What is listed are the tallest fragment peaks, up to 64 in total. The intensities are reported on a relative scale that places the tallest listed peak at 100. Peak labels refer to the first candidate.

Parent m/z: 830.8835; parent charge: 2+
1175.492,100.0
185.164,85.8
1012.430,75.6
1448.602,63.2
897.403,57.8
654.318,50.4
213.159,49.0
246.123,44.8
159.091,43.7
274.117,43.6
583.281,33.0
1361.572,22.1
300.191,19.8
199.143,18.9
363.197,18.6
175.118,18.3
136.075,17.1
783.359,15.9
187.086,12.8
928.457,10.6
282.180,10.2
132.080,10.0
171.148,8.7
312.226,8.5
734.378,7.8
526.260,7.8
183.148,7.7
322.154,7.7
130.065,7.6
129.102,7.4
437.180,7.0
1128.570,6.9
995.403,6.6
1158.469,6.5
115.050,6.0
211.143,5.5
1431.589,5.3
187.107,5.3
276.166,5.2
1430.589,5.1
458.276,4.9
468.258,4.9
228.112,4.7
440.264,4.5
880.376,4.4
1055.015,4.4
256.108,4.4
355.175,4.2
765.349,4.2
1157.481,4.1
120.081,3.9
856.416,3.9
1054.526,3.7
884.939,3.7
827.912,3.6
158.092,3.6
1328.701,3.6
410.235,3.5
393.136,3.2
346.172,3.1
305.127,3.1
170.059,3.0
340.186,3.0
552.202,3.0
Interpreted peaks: 175.118 -> y1, 276.166 -> y2, 363.197 -> y3, 526.260 -> y4, 583.281 -> y5, 654.318 -> y6, 783.359 -> y7, 897.403 -> y8, 1012.430 -> y9, 1175.492 -> y10, 1361.572 -> y11, 1448.602 -> y12, 213.159 -> b2, 300.191 -> b3, 158.092 -> y1-NH3, 346.172 -> y3-NH3, 765.349 -> y7-H2O, 880.376 -> y8-NH3, 995.403 -> y9-NH3, 1157.481 -> y10-H2O, 1158.469 -> y10-NH3, 1430.589 -> y12-H2O, 282.180 -> b3-H2O, 468.258 -> b4-H2O, 185.164 -> a2, 187.107 -> internal VS, 246.123 -> internal SW-CO, 256.108 -> internal SW-H2O, 274.117 -> internal SW, 393.136 -> internal YDN, 437.180 -> internal SWY, 136.075 -> immonium Y, 159.091 -> immonium W, 1431.589 -> y12-H2O isotope
Leading candidate: LVSWYDNEAGYSTR (prob. 99%)
PTMs: none | Chemical formula: C74H105N19O25 | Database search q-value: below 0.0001

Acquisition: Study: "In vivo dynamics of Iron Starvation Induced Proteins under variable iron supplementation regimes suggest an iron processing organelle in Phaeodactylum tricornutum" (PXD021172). The sample comes from Phaeodactylum tricornutum. The sample: material: cells. The protease used was trypsin. Tandem mass spectra were obtained on Q Exactive Plus.